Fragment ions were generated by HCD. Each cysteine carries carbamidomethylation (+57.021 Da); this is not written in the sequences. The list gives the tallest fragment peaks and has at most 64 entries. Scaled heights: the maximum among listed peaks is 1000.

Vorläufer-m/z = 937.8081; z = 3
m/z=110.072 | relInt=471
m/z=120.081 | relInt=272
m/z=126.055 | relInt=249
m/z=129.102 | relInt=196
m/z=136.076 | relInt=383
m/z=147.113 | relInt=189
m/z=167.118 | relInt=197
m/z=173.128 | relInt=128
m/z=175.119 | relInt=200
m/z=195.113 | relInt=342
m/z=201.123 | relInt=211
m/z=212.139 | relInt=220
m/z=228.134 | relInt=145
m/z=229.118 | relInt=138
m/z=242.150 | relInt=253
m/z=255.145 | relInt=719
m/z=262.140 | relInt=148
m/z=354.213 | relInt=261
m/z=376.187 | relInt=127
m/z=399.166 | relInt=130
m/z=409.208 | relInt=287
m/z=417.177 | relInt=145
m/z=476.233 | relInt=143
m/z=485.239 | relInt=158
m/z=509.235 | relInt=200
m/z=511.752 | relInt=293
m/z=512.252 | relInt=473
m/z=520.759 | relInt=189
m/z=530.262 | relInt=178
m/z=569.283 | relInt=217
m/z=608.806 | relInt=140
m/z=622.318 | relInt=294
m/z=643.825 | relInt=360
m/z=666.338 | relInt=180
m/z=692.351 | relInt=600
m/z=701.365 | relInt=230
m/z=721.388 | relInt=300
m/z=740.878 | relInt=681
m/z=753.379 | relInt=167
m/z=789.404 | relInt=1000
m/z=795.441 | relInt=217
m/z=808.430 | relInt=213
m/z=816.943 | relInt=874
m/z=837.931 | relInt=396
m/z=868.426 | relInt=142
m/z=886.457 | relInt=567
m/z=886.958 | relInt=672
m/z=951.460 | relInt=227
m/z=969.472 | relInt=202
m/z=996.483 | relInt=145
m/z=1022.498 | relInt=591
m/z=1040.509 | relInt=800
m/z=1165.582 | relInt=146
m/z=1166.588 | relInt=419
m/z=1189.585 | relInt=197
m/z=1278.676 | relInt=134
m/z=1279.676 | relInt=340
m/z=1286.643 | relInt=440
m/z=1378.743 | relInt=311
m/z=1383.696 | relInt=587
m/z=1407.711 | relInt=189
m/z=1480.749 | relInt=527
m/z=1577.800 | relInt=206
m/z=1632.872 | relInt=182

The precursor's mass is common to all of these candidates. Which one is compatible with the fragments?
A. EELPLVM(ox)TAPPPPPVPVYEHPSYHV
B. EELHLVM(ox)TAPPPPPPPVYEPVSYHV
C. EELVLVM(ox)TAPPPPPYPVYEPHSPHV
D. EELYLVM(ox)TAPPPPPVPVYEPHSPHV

B, namely EELHLVM(ox)TAPPPPPPPVYEPVSYHV. Matched b and y ions: 1 for A, 23 for B, 1 for C and 1 for D.

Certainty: almost certain
Assignments:
* 110.072 = imm(H)
* 136.076 = imm(Y)
* 167.118 = int(PP-CO)
* 195.113 = int(PP)
* 255.145 = y2
* 476.233 = b8-H2O^2
* 485.239 = b8^2
* 509.235 = b4
* 511.752 = b9-H2O^2
* 520.759 = b9^2
* 569.283 = b10^2
* 608.806 = b11-H2O^2
* 622.318 = b5
* 643.825 = y11^2
* 666.338 = b12^2
* 692.351 = y12^2
* 701.365 = y6
* 721.388 = b6
* 740.878 = y13^2
* 789.404 = y14^2
* 837.931 = y15^2
* 868.426 = b7
* 886.457 = y16^2
* 886.958 = y16^2+i
* 951.460 = b8-H2O
* 969.472 = b8
* 1022.498 = b9-H2O
* 1040.509 = b9
* 1189.585 = y10
* 1286.643 = y11
* 1383.696 = y12
* 1480.749 = y13
* 1577.800 = y14